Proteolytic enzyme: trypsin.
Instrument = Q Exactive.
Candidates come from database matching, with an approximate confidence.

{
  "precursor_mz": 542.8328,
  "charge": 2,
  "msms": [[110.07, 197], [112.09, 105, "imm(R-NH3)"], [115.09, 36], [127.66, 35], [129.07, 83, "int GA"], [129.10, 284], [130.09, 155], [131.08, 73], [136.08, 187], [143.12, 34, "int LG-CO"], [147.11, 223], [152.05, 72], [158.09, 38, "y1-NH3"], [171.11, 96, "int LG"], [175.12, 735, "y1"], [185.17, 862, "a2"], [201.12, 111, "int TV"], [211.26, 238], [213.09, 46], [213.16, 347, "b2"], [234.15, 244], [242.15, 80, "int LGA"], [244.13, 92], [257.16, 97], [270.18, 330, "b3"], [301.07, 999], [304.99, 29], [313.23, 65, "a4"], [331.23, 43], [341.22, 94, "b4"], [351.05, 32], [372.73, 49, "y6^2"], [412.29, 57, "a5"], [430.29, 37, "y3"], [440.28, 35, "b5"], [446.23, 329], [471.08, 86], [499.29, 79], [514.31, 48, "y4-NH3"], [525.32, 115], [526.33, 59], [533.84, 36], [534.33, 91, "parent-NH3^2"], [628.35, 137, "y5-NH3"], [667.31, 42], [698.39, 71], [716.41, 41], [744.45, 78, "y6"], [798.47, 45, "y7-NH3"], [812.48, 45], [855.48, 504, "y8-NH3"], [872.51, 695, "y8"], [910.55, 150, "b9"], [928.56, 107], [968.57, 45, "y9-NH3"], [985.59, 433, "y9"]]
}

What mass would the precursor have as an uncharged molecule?
M = (m/z − 1.00728) × 2 = 1083.651 Da.

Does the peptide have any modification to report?
No, none to report.

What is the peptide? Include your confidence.
VLGAVNTVRR - 85% / VIGAVNTVRR - 10%
The sequence fits with Ile and with Leu.

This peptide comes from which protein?
Shikimate dehydrogenase (NADP(+)) (aroE, P54374), residues 82 to 91.

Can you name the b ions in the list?
b2, b3, b4, b5 and b9.

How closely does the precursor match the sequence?
Calc. m/z 542.8329, error -0.2 ppm.